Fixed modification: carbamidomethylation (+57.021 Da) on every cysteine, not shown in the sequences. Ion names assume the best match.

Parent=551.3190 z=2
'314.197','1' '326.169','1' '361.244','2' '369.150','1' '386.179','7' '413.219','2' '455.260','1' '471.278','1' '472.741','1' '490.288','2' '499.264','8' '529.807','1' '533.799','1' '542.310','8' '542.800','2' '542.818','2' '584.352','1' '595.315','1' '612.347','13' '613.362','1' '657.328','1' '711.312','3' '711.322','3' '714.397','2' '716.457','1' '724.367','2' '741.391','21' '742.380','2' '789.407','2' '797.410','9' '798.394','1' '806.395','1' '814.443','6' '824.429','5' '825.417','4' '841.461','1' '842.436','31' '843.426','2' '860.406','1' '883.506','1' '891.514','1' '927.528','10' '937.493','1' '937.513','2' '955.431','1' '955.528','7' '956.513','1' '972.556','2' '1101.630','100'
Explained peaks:
y_3 361.24
y_4 490.29
y_6 716.46
b_3 386.18
b_4 499.26
b_5 612.35
b_6 741.39
b_7 842.44
b_8 955.53
b_3-17 369.15
b_5-17 595.32
b_6-17 724.37
b_7-18 824.43
b_7-17 825.42
b_8-18 937.51
a_5 584.35
a_7 814.44
a_8 927.53
parent-18^2+ 542.31
parent-17^2+ 542.80
parent 1101.63
Likeliest peptide: RNDILETIK (prob. 0.99)
Modified residues: none | Elemental formula: C47H84N14O16 | Calculated monoisotopic mass: 1100.6190 Da | Error: +4.1 ppm | Matched intensity: 83% | Observed mass: 1100.623 Da

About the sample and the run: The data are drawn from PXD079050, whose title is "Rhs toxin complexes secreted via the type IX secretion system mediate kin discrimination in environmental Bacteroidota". Sample organism: Chryseobacterium nematophagum. Recorded for this sample: material: culture supernatant (secreted proteins); time: overnight culture; extract: TCA precipitation. The proteins had been digested by trypsin. Acquired on timsTOF HT.